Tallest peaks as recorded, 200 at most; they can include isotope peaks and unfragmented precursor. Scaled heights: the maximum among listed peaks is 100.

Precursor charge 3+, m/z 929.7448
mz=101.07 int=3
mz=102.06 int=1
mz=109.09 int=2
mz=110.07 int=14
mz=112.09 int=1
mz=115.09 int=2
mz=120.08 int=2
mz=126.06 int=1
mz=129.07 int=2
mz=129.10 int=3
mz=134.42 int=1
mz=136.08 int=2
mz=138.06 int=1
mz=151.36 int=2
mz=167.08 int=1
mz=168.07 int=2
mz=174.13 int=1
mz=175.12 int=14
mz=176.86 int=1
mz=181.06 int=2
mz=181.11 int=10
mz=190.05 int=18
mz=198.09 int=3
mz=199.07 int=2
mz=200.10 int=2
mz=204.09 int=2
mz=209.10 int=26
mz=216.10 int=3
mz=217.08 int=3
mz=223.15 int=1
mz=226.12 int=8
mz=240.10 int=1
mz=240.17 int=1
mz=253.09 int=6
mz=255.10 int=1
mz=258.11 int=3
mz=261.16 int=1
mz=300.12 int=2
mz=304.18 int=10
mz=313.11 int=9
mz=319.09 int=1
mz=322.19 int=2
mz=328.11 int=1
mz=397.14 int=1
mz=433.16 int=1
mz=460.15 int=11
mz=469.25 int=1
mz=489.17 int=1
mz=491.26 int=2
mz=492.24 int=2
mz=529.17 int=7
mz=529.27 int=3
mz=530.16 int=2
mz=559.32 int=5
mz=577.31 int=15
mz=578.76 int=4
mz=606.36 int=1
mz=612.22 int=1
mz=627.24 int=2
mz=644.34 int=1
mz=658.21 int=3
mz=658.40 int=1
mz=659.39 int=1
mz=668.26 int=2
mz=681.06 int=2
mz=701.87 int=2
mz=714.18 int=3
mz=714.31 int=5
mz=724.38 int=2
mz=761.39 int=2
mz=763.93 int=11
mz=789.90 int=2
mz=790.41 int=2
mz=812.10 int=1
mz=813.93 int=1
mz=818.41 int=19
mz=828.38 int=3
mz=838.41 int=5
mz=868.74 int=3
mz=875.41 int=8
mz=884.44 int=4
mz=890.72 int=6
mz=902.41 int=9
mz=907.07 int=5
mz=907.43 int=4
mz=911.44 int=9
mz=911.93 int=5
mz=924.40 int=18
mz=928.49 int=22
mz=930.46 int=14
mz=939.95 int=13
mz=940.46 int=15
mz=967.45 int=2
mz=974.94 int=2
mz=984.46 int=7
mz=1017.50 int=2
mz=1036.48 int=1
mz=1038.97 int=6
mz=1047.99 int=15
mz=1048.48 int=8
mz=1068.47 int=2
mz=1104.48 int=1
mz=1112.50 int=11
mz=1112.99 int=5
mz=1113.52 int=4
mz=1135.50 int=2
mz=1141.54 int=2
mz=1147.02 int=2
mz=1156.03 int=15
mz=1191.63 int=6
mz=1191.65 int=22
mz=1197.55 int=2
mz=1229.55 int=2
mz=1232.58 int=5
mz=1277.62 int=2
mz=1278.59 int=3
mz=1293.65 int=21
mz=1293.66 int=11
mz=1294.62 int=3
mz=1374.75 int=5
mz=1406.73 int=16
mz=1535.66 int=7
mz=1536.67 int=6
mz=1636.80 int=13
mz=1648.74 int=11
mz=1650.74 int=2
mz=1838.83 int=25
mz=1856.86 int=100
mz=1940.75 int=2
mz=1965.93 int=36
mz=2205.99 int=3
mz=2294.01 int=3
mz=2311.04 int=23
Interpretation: QSNM[Oxidation]SEESGGEGGDTNPLEH[Carbamidomethyl]VGVVER
Reliability: leaning
Also possible: QSNM[Oxidation]SEESGGEGGDTNPLE[Carbamidomethyl]HVGVVER [doubtful]
The doubt is over which residue is modified.
Fragment matches, taking the likeliest candidate: a1 101.07, Imm-E 102.06, Imm-H 110.07, Imm-R-17 112.09, y1 175.12, b2-18 198.09, b2-17 199.07, b2 216.10, b3-17 313.11, int SEES 433.16, b4-17 460.15, y8(2+) 491.26, y5 559.32, y11-18(2+) 644.34, y6 658.40, y13(2+) 761.39, y14(2+) 789.90, y15(2+) 818.41, y17(2+) 911.44, y18(2+) 939.95, y20(2+) 1047.99, y21(2+) 1112.50, y22-18(2+) 1147.02, y22(2+) 1156.03, y10 1191.65, y23-64(2+) 1197.55, y23(2+) 1229.55, y12 1406.73, y19 1965.93, y21-18 2205.99, y22-17 2294.01, y22 2311.04

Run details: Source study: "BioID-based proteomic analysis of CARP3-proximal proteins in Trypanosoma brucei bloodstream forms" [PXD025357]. Taxonomy: Trypanosoma brucei. Experimental condition: material: cells; time: bloodstream form. The sample was digested using trypsin. What were the spectra measured on? Q Exactive. The software merged each recognised isotope cluster into one peak at charge 1.